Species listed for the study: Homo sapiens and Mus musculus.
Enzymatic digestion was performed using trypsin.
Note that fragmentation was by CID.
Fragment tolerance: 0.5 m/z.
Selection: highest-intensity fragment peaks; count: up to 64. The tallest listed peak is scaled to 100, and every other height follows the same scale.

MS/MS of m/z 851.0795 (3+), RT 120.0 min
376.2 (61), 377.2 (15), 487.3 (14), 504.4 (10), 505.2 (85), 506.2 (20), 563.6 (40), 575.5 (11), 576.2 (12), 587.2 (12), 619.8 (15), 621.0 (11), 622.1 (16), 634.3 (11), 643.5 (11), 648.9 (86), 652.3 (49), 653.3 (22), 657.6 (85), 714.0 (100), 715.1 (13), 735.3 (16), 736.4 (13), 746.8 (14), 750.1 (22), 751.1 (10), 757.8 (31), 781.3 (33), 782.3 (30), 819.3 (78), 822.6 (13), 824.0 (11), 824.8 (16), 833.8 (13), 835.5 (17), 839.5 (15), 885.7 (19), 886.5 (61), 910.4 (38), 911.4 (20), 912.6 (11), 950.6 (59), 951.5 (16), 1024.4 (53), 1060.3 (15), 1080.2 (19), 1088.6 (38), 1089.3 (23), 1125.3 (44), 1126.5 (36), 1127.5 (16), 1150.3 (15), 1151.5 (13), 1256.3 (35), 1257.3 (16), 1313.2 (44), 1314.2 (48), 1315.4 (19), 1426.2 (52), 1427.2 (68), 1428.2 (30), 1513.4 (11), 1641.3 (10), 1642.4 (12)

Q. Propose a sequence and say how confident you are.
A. (tmt)-NYDLDQDGYISQEEFEK(tmt)
P(correct): 99%

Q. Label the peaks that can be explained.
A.
| m/z | ion |
|---|---|
| 714.0 | b10 2+ |
| 657.6 | b9 2+ |
| 505.2 | y2 |
| 376.2 | y1 |
| 950.6 | b14 2+ |
| 1024.4 | b15 2+ |
| 652.3 | y3 |
| 1125.3 | y7 |
| 910.4 | y5 |
| 1088.6 | b16 2+ |
| 1126.5 | y7 isotope |
| 781.3 | y4 |
| 757.8 | b11 2+ |
| 653.3 | y3 isotope |
| 911.4 | y5 isotope |
| 506.2 | y2 isotope |
| 885.7 | b13 2+ |
| 735.3 | b4 |
| 622.1 | b3 |
| 619.8 | y8 2+ |
| 1150.3 | b8 |
| 377.2 | y1 isotope |
| 1151.5 | b8 isotope |
| 576.2 | b8 2+ |
| 1513.4 | b11 |
| 634.3 | y3-H2O |